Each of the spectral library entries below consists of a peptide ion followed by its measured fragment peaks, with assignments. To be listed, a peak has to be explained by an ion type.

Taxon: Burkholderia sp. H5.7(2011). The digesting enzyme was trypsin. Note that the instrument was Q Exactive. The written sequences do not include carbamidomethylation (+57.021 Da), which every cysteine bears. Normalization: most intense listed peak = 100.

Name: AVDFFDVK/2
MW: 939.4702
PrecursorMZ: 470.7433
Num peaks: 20
72.081 78 immonium V
84.081 8 immonium K-NH3
120.081 21 immonium F
129.102 13 y1-H2O
130.086 5 y1-NH3
143.118 100 a2
147.113 12 y1
171.112 27 b2
187.108 2 VD-CO internal
215.102 3 VD internal
235.107 11 DF-CO internal
246.181 21 y2
263.103 21 DF internal
286.140 7 b3
361.207 8 y3
410.170 10 DFF internal
508.274 7 y4
525.197 18 DFFD internal
655.347 11 y5
770.371 35 y6
Confidence in the match: near certain, 99%

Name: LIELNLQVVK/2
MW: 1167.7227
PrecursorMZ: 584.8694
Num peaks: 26
84.081 7 immonium K-NH3
86.097 100 immonium L/I
101.071 3 immonium Q
102.055 3 immonium E
129.102 9 y1-H2O
130.086 4 y1-NH3
147.113 10 y1
199.180 83 a2
215.138 10 IE-CO internal
227.175 26 b2
228.134 7 LN internal
242.149 3 LQ internal
243.133 7 IE internal
246.181 3 y2
339.165 6 ELN-H2O internal
341.219 5 LNL internal
345.249 6 y3
357.177 5 ELN internal
455.264 3 NLQV internal
470.258 5 IELN internal
473.308 7 y4
700.434 14 y6
813.518 19 y7
924.547 7 y8-H2O
942.562 50 y8
1055.638 4 y9
Confidence in the match: near certain, 99%

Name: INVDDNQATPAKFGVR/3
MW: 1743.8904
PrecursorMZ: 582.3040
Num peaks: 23
141.102 16 PA-CO internal
169.096 13 PA internal
175.119 21 y1
186.123 27 NV-CO internal
200.139 15 a2
211.107 21 b2-NH3
214.118 10 NV internal
228.134 75 b2
243.109 10 NQ internal
331.205 16 y3
387.733 13 y7++
473.162 9 DDNQ internal
478.276 28 y4
594.829 10 y11++
606.374 9 y5
652.339 10 y12++
701.347 13 y13-NH3++
709.856 14 y13++
750.876 8 y14-NH3++
759.387 12 y14++
774.461 100 y7
875.511 34 y8
946.546 43 y9
Confidence in the match: near certain, 99%

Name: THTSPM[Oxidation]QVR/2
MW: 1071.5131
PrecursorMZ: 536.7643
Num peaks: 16
110.072 17 immonium H
175.119 14 y1
211.119 4 a2
221.104 6 b2-H2O
239.114 100 b2
274.187 8 y2
340.161 13 b3
477.237 17 y8-H2O++
527.759 25 prec-H2O++
582.337 16 y5-CH4SO
646.333 13 y5
669.363 21 y6-CH4SO
733.364 18 y6
770.417 62 y7-CH4SO
816.413 5 y7-H2O
834.415 49 y7
Confidence in the match: near certain, 99%

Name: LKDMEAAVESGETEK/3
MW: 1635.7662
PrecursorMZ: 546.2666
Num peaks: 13
129.102 29 y1-H2O
147.113 15 y1
276.157 13 y2
377.203 32 y3
447.156 14 DMEA internal
563.267 36 y5
650.300 100 y6
688.333 28 b6
759.373 65 b7
761.333 46 y7-H2O
779.343 100 y7
858.439 15 b8
878.407 19 y8
Confidence in the match: near certain, 99%